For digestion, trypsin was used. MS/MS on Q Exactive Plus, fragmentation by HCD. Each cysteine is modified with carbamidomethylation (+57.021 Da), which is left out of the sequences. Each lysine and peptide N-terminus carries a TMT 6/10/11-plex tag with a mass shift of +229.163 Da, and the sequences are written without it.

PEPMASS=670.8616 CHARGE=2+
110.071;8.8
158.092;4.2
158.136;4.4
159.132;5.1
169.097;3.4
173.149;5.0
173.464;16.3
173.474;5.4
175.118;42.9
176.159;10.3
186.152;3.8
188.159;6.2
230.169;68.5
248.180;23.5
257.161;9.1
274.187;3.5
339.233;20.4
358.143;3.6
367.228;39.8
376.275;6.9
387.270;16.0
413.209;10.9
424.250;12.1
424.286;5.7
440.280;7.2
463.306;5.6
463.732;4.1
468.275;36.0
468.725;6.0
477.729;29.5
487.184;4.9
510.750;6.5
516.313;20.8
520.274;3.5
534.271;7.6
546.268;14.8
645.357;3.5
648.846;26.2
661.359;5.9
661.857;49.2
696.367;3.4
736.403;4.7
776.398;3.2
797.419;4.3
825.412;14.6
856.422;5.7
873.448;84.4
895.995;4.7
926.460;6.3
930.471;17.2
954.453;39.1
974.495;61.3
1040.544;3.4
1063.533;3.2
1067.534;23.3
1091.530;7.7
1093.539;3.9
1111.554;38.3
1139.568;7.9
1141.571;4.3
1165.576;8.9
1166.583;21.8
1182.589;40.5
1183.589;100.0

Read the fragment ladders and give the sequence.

The precursor, m/z 670.8616 with charge state 2+, has neutral mass 1339.709 Da.

y ions in order from the C-terminus, measured from water plus a proton (19.018):
y1 175.118: +156.100 = R
y2 274.187: +99.069 = V
y3 387.270: +113.083 = L/I
y4 516.313: +129.043 = E
y5 645.357: +129.044 = E
y6 776.398: +131.041 = M
y7 873.448: +97.050 = P
y8 974.495: +101.047 = T
What is left from the last y ion to MH+: 366.22 = H with the terminal +229.16

Take a proton (1.007) as the start and read the b series from the N-terminus:
b1 367.228: +366.221 = H with the terminal +229.16
b2 468.275: +101.047 = T
b4 696.367: +228.092 = possibly D + L/I, or E + V, or M + P, or N + N
b5 825.412: +129.045 = E
b6 954.453: +129.041 = E
b7 1067.534: +113.081 = L/I
Delta (MH+ - H2O - last b): 255.17 = possibly R + V

The sequence assigned to this spectrum is HTPMEEIVR, and its computed mass is 1339.712 Da. The steps do not tell L from I, so the letters chosen there are not shown by the ladders.

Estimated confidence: firm
Fragment ions: 175.118 y1, 274.187 y2, 387.270 y3, 516.313 y4, 645.357 y5, 776.398 y6, 873.448 y7, 974.495 y8, 367.228 b1, 468.275 b2, 696.367 b4, 825.412 b5, 413.209 b5^2, 954.453 b6, 477.729 b6^2, 1067.534 b7, 534.271 b7^2, 158.092 y1-NH3, 257.161 y2-NH3, 856.422 y7-NH3, 468.725 b6-H2O^2, 339.233 a1, 440.280 a2, 797.419 a5, 926.460 a6, 661.857 precursor-H2O^2, 358.143 int(PME), 487.184 int(PMEE), 110.071 H immonium, 230.169 whole tag